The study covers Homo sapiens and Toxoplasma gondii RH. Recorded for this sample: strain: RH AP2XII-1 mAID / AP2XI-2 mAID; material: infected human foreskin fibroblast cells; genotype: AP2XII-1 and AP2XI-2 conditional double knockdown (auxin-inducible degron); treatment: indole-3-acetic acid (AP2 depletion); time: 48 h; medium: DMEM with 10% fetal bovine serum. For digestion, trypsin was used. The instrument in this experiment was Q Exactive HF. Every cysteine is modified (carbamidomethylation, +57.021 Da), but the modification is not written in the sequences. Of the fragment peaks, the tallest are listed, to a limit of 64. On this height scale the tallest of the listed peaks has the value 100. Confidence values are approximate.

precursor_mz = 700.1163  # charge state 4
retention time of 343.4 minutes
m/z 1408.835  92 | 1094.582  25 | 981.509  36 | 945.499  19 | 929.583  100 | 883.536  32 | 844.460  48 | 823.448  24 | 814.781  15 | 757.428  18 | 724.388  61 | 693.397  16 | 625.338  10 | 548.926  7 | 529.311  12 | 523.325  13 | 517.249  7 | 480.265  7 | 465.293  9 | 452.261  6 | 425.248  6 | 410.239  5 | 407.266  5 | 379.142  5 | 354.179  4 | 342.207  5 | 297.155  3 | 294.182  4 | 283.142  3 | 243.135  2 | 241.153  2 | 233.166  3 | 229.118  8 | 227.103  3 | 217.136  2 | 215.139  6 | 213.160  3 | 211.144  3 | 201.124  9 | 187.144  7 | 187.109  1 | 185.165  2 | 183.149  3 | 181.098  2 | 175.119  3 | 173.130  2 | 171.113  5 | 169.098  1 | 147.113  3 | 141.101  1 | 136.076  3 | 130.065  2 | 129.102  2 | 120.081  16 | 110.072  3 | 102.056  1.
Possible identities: {"TLLDALCAFFPTPAGGALHSLDRPEK": 0.90}
Error: +3.3 ppm
Intensity explained: 39%
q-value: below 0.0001
Measured neutral mass: 2796.436 Da
Order not shown by the fragments: T1-L2, L3-F10, P11-T12, P13-A17, L21-D22, P24-E25
Labelled peaks: 724.39 y14^2+, 844.46 y7, 981.51 y8, 1094.58 y9, 823.45 y16^2+, 757.43 y6, 120.08 immonium F, 529.31 y4, 187.14 a2, 215.14 b2, 379.14 int CAF, 354.18 int PAGGA, 110.07 immonium H, 283.14 int PAGG, 147.11 y1, 129.10 y1-18, 187.11 y3^2+, 102.06 immonium E